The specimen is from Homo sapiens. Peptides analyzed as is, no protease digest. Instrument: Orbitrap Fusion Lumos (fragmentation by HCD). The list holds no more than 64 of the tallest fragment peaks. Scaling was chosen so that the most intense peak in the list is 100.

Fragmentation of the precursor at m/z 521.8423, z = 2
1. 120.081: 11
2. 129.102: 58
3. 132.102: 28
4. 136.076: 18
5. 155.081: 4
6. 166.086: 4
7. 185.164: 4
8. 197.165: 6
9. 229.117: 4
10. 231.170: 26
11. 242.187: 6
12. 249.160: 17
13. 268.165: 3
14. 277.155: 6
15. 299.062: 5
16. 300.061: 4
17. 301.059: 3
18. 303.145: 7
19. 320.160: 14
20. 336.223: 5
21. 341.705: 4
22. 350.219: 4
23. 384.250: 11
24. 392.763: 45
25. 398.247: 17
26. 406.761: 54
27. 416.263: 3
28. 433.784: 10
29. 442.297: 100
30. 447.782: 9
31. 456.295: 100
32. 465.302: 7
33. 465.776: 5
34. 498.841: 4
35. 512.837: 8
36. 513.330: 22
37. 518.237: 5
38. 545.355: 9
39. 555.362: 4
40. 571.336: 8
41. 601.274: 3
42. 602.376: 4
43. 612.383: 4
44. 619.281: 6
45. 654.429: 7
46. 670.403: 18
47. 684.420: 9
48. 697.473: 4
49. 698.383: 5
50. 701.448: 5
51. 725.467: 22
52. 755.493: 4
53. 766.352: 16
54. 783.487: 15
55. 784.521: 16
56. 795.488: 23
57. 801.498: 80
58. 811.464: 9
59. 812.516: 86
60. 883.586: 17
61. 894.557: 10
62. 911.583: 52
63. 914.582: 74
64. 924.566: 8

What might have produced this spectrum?
KLFRGPLVI (99%)

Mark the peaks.
120.081 [immonium F] | 132.102 [y1] | 155.081 [GP internal] | 231.170 [y2] | 242.187 [b2] | 268.165 [GPL internal] | 341.705 [b6-NH3++] | 350.219 [b6++] | 398.247 [b7-NH3++] | 406.761 [b7++] | 447.782 [b8-NH3++] | 456.295 [b8++] | 512.837 [prec-H2O++] | 513.330 [prec-NH3++] | 545.355 [b4] | 602.376 [b5] | 654.429 [y6] | 784.521 [a7] | 795.488 [b7-NH3] | 801.498 [y7] | 812.516 [b7] | 883.586 [a8] | 894.557 [b8-NH3] | 911.583 [b8] | 914.582 [y8]

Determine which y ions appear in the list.
y1, y2, y6, y7 and y8.

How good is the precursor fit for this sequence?
From the calculated m/z, 521.8422, an error of +0.2 ppm follows.

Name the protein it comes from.
TRPM8 channel-associated factor 1 (TCAF1, Q9Y4C2), residues 586 to 594.